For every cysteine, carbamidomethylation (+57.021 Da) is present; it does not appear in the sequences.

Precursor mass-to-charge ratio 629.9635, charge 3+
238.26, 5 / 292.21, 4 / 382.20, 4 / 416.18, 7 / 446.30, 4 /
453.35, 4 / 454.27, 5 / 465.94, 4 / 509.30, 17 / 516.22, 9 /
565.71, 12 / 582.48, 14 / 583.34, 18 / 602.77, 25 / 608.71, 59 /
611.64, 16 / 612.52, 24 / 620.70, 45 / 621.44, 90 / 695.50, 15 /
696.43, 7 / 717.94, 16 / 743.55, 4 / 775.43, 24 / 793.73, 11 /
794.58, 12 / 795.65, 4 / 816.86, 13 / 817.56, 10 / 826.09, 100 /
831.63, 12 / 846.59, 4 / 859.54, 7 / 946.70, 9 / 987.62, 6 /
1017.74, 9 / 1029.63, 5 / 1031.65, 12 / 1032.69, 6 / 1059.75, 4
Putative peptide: TK(+8.01)TDNDAFGAYLHM(+15.99)GGR(+10.01)
ID confidence: high, 99%
Other contenders: n/a
Modifications: a heavy SILAC label on K2, oxidation on M14 and a heavy SILAC label on R17; Molecular formula: C67[13C]12H120N18[15N]6O27S; Precursor mass error: -0.7 ppm; Matched intensity: 32%; Backbone bonds with an ion: 8 of 16; Taxon: Staphylococcus aureus; Residues whose order the peaks leave open: T1-K2, N5-F8, Y11-L12, M14-R17
Ion assignments: y(4) at 446.30; y(5) at 583.34; y(5)(2+) at 292.21; y(7) at 859.54; y(8)(2+) at 465.94; y(9) at 987.62; y(13)(2+) at 717.94; y(14)(2+) at 775.43; y(15)(2+) at 826.09; b(2) at 238.26; b(4) at 454.27; b(10) at 1029.63; y(15)-H2O(2+) at 816.86

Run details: Material from Staphylococcus aureus subsp. aureus str. Newman was analysed. Experimental condition: strain: Newman; material: cells; medium: chemically defined medium without methionine; treatment: methionine addition after methionine deprivation; dose: 10 mM methionine. Proteins were cut into peptides with trypsin. Fragment tolerance: 0.5 m/z.